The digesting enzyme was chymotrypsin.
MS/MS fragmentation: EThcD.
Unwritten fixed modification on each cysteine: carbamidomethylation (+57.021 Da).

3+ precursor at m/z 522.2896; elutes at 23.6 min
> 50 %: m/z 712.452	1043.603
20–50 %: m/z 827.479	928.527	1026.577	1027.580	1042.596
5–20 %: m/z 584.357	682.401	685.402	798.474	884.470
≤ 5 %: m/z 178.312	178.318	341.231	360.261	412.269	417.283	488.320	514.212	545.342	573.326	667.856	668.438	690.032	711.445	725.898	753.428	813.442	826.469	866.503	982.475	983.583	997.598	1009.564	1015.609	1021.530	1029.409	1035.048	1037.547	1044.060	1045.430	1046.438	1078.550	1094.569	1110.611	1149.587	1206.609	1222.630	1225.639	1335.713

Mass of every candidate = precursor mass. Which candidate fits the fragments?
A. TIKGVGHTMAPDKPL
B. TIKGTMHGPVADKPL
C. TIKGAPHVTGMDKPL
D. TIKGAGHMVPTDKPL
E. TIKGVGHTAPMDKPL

(D)
The matched b, y, c and z ions number 10 for A, 10 for B, 13 for C, 22 for D and 10 for E.

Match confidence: very strong, 99%
Peak annotations: 341.231 z3, 360.261 c3, 417.283 c4, 488.320 c5, 545.342 c6, 573.326 y5, 667.856 z13++, 682.401 c7, 725.898 c14++, 753.428 z7, 813.442 c8, 884.470 z8, 1009.564 c10, 1021.530 z9, 1037.547 y9, 1078.550 z10, 1094.569 y10, 1110.611 c11, 1149.587 z11, 1206.609 z12, 1222.630 y12, 1225.639 c12, 1335.713 z13+H